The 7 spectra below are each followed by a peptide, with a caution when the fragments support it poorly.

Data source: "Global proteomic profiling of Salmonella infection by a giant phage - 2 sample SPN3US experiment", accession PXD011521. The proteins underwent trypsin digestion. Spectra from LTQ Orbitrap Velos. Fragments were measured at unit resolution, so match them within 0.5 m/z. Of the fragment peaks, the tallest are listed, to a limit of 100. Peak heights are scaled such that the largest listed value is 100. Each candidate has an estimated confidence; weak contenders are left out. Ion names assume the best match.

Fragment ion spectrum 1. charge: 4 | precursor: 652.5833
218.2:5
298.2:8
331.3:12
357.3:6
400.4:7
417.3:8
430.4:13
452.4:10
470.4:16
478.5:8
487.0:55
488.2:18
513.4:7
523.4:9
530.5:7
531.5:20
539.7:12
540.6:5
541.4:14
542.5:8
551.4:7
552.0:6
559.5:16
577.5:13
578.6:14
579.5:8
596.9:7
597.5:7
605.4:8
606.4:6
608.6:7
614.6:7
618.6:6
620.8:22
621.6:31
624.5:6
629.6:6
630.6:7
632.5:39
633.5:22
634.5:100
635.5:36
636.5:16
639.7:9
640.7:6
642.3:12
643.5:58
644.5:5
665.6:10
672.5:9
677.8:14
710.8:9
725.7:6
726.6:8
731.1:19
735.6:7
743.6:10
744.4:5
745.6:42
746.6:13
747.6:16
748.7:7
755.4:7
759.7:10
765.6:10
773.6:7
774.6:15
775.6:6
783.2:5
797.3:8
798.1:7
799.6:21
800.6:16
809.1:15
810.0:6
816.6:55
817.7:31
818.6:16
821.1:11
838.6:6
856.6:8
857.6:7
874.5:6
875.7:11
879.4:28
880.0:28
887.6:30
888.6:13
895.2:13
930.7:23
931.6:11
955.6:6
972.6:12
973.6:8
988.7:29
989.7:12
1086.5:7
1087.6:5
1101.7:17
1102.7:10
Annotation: y2 = 218.2, y3 = 331.3, y4 = 478.5, y5 = 577.5, y6 = 634.5, y7 = 747.6, y9 = 875.7, y10 = 972.6, y10^2 = 487.0, y13^2 = 639.7, b5 = 605.4, b12^2 = 665.6, b13^2 = 731.1, b14^2 = 774.6, b17^2 = 895.2, b18^2 = 930.7, y5-H2O = 559.5, y10-NH3 = 955.6, b7-H2O = 755.4, y6 M+1 = 635.5, y7 M+1 = 748.7, y10 M+1 = 973.6
Call: FLC[Carbamidomethyl]AIPAAHNYAMSSPGALGVFLAK isolated at M+1
Posterior probability: 98%
Other contenders: none
Monoisotopic mass: 2605.3185 Da
Observed mass: 2606.304 Da (M+1 peak)
Stretches of unproven order: F1-I5, P6-A12, A24-K25

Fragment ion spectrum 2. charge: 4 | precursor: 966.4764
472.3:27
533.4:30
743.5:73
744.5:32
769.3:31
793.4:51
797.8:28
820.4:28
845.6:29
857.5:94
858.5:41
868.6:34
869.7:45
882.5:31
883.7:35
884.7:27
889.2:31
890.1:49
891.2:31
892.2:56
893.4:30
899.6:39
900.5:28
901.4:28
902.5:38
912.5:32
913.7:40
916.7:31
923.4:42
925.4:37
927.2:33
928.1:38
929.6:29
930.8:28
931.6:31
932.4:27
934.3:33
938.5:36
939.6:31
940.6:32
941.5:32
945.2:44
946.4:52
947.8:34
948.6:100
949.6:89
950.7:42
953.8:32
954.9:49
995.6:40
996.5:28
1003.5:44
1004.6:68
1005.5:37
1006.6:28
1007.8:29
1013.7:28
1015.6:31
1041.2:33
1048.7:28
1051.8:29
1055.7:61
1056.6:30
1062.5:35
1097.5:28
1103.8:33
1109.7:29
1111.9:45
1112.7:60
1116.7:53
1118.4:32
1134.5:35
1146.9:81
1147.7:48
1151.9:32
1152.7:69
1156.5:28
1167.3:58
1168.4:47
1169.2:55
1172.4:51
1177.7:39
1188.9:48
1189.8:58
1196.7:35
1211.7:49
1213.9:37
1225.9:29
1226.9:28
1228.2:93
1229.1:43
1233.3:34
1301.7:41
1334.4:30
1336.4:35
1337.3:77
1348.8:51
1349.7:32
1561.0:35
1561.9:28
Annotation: y5 = 533.4, y9 = 1004.6, y18^2 = 1048.7, b20^2 = 948.6, b22^2 = 1055.7, b25^2 = 1233.3, b27^2 = 1348.8, y7 or b8 = 743.5, y8 or b10 = 857.5, b30^2 or y29^2 = 1561.0, y9 M+1 = 1005.5
Call: ALGIAGIFGGEHSGVNGETQN[Deamidated]VLLEC[Carbamidomethyl]AYFNPLSITGR
Posterior probability: 25%
Other contenders: ALGIAGIFGGEHSGVN[Deamidated]GETQNVLLEC[Carbamidomethyl]AYFNPLSITGR (25%); ALGIAGIFGGEHSGVNGETQ[Deamidated]NVLLEC[Carbamidomethyl]AYFNPLSITGR (15%); ALGIAGIFGGEHSGVNGETQNVLLEC[Carbamidomethyl]AYFNPLSITGR isolated at M+1 (5%)
Observed mass: 3861.876 Da

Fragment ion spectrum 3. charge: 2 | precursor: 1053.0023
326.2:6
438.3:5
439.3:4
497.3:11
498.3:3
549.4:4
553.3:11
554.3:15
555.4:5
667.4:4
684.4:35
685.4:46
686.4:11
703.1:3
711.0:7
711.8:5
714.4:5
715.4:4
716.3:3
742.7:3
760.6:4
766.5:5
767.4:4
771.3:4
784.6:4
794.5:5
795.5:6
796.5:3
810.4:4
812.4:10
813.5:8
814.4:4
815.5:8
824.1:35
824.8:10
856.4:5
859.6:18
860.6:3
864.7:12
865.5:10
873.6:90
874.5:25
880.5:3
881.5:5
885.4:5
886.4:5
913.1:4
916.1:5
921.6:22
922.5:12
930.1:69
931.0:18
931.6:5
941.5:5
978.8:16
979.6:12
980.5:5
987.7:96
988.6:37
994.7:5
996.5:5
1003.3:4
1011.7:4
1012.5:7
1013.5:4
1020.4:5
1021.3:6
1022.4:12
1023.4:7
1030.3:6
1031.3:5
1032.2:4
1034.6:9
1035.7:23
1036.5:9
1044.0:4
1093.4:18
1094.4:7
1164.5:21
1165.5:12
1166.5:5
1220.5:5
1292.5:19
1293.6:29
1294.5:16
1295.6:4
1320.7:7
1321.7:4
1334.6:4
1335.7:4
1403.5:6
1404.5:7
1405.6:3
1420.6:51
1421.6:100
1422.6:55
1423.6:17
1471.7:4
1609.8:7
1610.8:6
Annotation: y6 = 684.4, y7 = 812.4, y8 = 941.5, y9 = 1012.5, y11 = 1220.5, y12 = 1334.6, y13 = 1471.7, b7 = 771.3, b8 = 885.4, b9 = 1022.4, b10 = 1093.4, b11 = 1164.5, b12 = 1293.6, b13 = 1421.6, b15^2 = 824.1, b16^2 = 873.6, b17^2 = 930.1, b18^2 = 987.7, y6-NH3 = 667.4, y7-H2O = 794.5, y7-NH3 = 795.5, b13-H2O = 1403.5, b13-NH3 = 1404.5, prec-H2O^2 = 1044.0, y7-NH3 M+1 = 796.5, y9 M+1 = 1013.5, b9 M+1 = 1023.4, b10 M+1 = 1094.4, b11 M+1 = 1165.5, b12 M+1 = 1294.5, y12 M+1 = 1335.7, b13-NH3 M+1 = 1405.6, b13 M+1 = 1422.6
Call: VYAGNEHNHAAQ[Deamidated]QPQVLDI
Posterior probability: 55%
Other contenders: VYAGNEHNHAAQQ[Deamidated]PQVLDI (35%); VYAGNEHNHAAQQPQ[Deamidated]VLDI (5%)
The site of the modification is ambiguous.
Observed mass: 2103.990 Da

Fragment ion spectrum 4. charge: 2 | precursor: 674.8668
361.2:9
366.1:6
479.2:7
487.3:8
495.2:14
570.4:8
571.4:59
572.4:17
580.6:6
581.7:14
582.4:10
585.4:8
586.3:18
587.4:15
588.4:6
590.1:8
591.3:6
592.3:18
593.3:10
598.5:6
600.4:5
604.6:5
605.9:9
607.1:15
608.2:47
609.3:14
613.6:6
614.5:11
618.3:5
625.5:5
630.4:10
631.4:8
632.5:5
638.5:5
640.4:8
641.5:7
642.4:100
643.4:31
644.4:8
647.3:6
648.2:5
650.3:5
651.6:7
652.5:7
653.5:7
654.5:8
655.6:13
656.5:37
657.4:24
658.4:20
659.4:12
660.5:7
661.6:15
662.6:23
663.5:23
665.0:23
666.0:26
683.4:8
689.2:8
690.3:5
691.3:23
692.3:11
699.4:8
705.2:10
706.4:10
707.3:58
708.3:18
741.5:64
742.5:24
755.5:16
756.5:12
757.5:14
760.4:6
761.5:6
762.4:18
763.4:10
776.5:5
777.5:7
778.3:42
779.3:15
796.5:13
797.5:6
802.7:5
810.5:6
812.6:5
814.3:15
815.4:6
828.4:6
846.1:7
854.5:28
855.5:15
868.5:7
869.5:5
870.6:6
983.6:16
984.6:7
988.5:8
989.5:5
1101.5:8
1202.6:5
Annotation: none
Call: none found
Observed mass: 1347.719 Da

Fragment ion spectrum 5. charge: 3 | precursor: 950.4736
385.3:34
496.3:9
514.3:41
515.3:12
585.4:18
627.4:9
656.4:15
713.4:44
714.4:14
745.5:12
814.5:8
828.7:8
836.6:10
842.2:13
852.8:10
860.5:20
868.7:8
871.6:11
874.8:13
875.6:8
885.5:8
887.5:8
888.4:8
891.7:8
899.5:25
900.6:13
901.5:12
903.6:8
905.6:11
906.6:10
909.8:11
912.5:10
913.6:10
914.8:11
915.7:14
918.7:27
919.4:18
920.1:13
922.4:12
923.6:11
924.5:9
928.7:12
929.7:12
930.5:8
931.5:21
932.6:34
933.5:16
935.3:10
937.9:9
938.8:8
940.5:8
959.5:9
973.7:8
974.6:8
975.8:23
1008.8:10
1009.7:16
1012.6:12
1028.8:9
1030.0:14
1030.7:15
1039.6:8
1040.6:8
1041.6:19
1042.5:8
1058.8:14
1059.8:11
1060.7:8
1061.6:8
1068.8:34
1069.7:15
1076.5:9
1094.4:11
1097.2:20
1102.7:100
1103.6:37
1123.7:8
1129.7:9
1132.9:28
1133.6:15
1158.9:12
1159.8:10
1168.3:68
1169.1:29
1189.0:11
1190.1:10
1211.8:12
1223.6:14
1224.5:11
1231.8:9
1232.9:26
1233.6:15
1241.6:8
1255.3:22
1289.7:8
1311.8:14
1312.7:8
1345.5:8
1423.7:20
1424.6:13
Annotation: y3 = 385.3, y4 = 514.3, y5 = 585.4, y6 = 656.4, y7 = 713.4, y8 = 899.5, y9 = 1012.6, y16^2 = 887.5, y24^2 = 1311.8, b10 = 1076.5, b11 = 1223.6, b13 = 1423.7, b17^2 = 919.4, b19^2 = 1068.8, b22^2 = 1168.3, y4 M+1 = 515.3, y7 M+1 = 714.4, y8 M+1 = 900.6, b11 M+1 = 1224.5, b13 M+1 = 1424.6
Call: LNM[Oxidation]GPEFLSAFTVGDQ[Deamidated]LLWGAAEPLR
Posterior probability: 75%
Other contenders: none
Observed mass: 2848.399 Da

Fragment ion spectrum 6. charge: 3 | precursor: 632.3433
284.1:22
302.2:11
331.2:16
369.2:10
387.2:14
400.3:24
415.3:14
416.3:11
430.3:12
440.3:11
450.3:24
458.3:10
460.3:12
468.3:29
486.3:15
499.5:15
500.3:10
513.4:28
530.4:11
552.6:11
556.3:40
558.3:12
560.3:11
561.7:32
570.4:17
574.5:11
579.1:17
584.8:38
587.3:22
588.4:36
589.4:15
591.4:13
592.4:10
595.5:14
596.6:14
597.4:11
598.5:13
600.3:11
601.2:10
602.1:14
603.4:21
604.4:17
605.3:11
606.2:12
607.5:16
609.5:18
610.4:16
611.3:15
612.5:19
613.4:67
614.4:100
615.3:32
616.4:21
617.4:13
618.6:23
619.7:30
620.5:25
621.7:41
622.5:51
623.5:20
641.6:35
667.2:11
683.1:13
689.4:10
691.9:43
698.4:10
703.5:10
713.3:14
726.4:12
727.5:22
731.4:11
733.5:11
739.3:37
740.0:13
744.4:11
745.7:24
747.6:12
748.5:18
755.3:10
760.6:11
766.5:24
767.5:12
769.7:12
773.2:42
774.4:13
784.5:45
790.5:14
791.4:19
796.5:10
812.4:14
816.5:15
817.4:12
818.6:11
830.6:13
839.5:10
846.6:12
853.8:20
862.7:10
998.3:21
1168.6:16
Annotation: y4 = 400.3, y5 = 513.4, y6 = 614.4, y7 = 727.5, y8 = 784.5, y11^2 = 561.7, y13^2 = 698.4, b6 = 613.4, b10^2 = 556.3, b11 = 1168.6, b11^2 = 584.8, b13^2 = 691.9, b14^2 = 748.5, b16^2 = 846.6, y8-H2O = 766.5, b7-H2O = 755.3, b12^2 or y12^2 = 641.6, y6 M+1 = 615.3, y8-H2O M+1 = 767.5
Call: AVGEE[Methyl]LC[Carbamidomethyl]PQLGLTIPVGK
Posterior probability: 55%
Other contenders: AVGE[Methyl]ELC[Carbamidomethyl]PQLGLTIPVGK (30%)
The site of the modification is ambiguous.
Observed mass: 1894.008 Da

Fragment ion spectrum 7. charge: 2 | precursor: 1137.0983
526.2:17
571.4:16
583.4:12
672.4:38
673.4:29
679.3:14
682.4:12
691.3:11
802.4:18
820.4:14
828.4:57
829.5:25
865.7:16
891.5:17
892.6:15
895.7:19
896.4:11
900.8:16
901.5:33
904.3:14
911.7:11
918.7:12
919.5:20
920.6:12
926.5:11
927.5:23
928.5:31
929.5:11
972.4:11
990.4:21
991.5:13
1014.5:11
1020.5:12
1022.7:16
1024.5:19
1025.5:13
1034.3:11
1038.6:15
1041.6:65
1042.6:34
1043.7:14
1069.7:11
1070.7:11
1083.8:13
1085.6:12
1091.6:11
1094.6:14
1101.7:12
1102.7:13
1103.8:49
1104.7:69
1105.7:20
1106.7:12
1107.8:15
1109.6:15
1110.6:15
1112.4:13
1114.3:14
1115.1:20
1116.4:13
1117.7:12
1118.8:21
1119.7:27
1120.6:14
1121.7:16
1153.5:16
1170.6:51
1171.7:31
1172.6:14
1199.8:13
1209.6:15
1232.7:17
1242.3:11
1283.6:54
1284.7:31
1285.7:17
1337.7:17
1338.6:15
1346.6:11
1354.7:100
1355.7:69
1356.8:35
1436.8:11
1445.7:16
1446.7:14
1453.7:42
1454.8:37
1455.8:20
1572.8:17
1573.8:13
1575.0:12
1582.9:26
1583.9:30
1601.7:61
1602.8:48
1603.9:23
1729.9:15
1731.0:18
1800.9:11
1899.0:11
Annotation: y6 = 672.4, y7 = 828.4, y8 = 927.5, y9 = 1041.6, y10 = 1170.6, y11 = 1283.6, y12 = 1354.7, y13 = 1453.7, y14 = 1582.9, y15 = 1729.9, y16 = 1800.9, b6 = 691.3, b7 = 820.4, b8 = 919.5, b9 = 990.4, b12 = 1346.6, b13 = 1445.7, b14 = 1601.7, b17 = 1899.0, y9-NH3 = 1024.5, y12-NH3 = 1337.7, y13-NH3 = 1436.8, b5-H2O = 526.2, b7-H2O = 802.4, b9-H2O = 972.4, b10-H2O = 1085.6, a8 = 891.5, y7 M+1 = 829.5, b8 M+1 = 920.6, b9 M+1 = 991.5, y9-NH3 M+1 = 1025.5, y9 M+1 = 1042.6, y10 M+1 = 1171.7, y11 M+1 = 1284.7, y12-NH3 M+1 = 1338.6, y12 M+1 = 1355.7, b13 M+1 = 1446.7, y13 M+1 = 1454.8, b14 M+1 = 1602.8, y15 M+1 = 1731.0
Call: SELE[Methyl]AFEVALENVRPTVEVK
Posterior probability: 45%
Other contenders: SE[Methyl]LEAFEVALENVRPTVEVK (40%)
The site of the modification is ambiguous.
Observed mass: 2272.182 Da